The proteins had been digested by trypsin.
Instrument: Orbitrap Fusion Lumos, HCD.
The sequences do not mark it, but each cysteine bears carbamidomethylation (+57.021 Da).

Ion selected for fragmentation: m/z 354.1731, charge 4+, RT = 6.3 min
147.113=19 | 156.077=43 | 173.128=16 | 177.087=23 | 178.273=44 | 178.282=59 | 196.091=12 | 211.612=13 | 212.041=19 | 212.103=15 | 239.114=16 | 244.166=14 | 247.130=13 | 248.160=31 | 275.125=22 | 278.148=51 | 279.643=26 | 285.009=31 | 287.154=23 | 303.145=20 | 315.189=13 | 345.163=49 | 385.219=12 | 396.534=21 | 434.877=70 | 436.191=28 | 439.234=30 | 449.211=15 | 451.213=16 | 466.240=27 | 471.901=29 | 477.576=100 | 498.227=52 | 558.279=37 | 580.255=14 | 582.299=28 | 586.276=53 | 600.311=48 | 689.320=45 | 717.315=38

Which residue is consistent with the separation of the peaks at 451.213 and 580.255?
The residue matching the gap of 129.042 is glutamate (E), residue mass 129.043.

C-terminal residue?
It is lysine (K).

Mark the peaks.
{"147.113": "y1", "248.160": "y2", "385.219": "y3", "600.311": "y6", "451.213": "b3", "580.255": "b4", "717.315": "b5", "582.299": "y6-H2O", "689.320": "a5"}

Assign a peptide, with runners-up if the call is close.
MYREHPGGTHTK
Posterior probability: 99%

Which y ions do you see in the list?
y1, y2, y3 and y6.